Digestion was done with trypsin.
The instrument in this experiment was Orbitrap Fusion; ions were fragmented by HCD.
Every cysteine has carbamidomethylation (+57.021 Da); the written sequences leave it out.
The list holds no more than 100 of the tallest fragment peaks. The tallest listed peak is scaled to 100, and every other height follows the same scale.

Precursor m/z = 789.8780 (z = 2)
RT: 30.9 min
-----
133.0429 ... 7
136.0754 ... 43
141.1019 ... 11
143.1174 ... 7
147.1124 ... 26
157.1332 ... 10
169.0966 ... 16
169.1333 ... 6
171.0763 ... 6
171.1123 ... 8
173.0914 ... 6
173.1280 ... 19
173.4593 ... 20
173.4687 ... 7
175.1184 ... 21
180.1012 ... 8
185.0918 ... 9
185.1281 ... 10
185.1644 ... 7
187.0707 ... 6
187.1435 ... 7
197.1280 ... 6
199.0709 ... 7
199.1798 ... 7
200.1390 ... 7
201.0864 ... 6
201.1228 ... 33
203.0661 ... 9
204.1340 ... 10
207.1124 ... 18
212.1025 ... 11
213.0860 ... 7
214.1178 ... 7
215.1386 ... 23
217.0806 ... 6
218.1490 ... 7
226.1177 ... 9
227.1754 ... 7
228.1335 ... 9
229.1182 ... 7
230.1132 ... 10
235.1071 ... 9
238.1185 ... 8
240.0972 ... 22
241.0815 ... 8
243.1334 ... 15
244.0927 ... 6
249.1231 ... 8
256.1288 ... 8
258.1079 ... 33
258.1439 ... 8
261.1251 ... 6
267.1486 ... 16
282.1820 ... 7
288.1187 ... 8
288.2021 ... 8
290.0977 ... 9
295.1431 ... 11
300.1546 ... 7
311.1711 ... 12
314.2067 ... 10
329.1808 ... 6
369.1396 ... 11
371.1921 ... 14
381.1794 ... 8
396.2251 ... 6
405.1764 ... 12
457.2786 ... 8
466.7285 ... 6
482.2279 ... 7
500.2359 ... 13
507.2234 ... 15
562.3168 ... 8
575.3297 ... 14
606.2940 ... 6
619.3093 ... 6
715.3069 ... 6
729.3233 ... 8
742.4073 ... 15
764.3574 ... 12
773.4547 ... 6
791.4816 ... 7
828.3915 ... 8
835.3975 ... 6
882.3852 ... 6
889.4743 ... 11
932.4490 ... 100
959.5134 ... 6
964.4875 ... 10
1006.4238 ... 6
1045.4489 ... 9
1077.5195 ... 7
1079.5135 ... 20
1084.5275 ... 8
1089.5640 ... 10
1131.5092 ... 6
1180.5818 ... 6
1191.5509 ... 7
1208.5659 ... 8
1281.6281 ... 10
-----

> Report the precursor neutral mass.
A neutral mass of 1577.741 Da follows from (m/z − 1.00728) × 2.

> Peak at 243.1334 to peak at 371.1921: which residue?
Observed 128.0587, residue mass 128.0586, matched to glutamine (Q).

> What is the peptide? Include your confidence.
LEQEFPAGTVCEAK - secure

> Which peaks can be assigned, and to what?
{"133.0429": "Imm-C(cam)", "147.1124": "y1", "200.1390": "y2-H2O", "201.1228": "y2-NH3", "212.1025": "internal AGT-H2O", "215.1386": "a2", "218.1490": "y2", "226.1177": "internal PAG", "230.1132": "internal AGT", "243.1334": "b2", "258.1439": "internal GTV", "329.1808": "y3-H2O", "371.1921": "b3", "405.1764": "internal QEF", "466.7285": "y9 2+", "482.2279": "b4-H2O", "500.2359": "b4", "507.2234": "y4", "606.2940": "y5", "764.3574": "y7", "835.3975": "y8", "932.4490": "y9", "1079.5135": "y10", "1208.5659": "y11"}

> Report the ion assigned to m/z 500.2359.
m/z 500.2359: b4, the first 4 residues (LEQE), charge 1+.

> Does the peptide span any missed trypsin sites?
Zero missed sites.

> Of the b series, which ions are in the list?
b2, b3 and b4.

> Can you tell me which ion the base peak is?
You are looking at y9 at m/z 932.4490, which corresponds to the last 9 residues (PAGTVCEAK), charge 1+.